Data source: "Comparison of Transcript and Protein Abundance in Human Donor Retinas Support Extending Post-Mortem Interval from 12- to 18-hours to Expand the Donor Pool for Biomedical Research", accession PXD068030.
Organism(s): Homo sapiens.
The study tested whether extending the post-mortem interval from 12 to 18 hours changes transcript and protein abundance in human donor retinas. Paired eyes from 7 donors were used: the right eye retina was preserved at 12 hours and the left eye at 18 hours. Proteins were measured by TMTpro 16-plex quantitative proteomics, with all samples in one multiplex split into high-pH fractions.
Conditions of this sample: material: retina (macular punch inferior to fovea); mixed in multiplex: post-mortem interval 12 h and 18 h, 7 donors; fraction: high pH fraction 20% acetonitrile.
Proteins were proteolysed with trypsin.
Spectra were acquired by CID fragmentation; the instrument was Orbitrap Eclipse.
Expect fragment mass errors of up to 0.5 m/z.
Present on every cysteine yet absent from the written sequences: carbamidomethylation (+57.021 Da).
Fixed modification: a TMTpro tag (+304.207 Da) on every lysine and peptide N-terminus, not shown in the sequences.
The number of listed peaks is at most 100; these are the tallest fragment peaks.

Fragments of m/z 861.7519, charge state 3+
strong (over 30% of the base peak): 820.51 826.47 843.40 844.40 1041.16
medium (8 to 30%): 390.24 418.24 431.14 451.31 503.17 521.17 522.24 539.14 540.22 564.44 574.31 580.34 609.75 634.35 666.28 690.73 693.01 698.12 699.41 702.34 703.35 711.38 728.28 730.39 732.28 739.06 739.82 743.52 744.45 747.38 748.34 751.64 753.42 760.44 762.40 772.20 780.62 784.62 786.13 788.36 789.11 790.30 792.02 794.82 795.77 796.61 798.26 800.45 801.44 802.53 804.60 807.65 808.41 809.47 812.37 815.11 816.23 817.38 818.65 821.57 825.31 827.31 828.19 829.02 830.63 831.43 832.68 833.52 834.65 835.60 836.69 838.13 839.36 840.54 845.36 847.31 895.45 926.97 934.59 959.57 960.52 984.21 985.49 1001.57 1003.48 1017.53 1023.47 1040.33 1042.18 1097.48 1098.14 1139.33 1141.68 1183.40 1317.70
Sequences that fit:
1) TLDQVLEDVDQCCQ(deam)ALSQR (85%)
Modified residues: deamidation on Q14
Elemental formula: C99[13C]7H176N28[15N]2O40S2
Error: +2.4 ppm
Matched intensity: 22%
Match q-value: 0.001
Protein: Metaxin-2 (MTX2, O75431)
Measured neutral mass: 2582.234 Da
Order taken from the database: T1-D3, V5-V9, D10-Q11, C12-Q14, S17-R19
Explained peaks: 390.24: y3+; 503.17: y4+; 574.31: y5+; 1023.47: y8+; 634.35: b3+; 762.40: b4+; 1317.70: b9+; 1041.16: b15++; 1097.48: b16++; 843.40: b5-H2O+; 844.40: b5-H2O+ isotope